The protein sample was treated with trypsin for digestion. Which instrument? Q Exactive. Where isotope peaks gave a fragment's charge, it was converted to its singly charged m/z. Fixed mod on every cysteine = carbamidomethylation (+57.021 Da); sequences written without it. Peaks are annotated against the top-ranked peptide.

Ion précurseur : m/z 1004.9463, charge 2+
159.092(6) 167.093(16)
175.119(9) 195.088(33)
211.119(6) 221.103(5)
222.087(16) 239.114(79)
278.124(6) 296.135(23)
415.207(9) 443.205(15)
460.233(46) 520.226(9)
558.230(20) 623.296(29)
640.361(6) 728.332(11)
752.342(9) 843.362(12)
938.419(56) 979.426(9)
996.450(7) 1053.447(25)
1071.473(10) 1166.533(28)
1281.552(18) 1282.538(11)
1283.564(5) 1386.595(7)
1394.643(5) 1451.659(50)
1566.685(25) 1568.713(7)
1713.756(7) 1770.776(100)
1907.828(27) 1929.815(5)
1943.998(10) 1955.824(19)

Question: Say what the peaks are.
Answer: [(159.09, "imm. W"), (167.09, "internal-HG-CO"), (175.12, "y1"), (195.09, "internal-HG"), (211.12, "a2"), (221.10, "b2-H2O"), (239.11, "b2"), (278.12, "b3-H2O"), (296.14, "b3"), (415.21, "a4"), (443.21, "b4"), (460.23, "y4"), (558.23, "b5"), (623.30, "y5"), (728.33, "b7"), (752.34, "y6"), (843.36, "b8"), (938.42, "y7"), (1053.45, "y8"), (1071.47, "b10"), (1166.53, "y9"), (1281.55, "y10"), (1386.60, "b12"), (1394.64, "y11"), (1451.66, "y12"), (1566.69, "y13"), (1713.76, "y14"), (1770.78, "y15"), (1907.83, "y16")]

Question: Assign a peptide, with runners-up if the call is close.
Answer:
  THGFDGLDLDWEYPGMR (99%)

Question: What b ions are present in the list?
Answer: b2, b3, b4, b5, b7, b8, b10 and b12.

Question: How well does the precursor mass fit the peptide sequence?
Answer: The deviation from the calculated m/z of 1004.9465 is -0.2 ppm.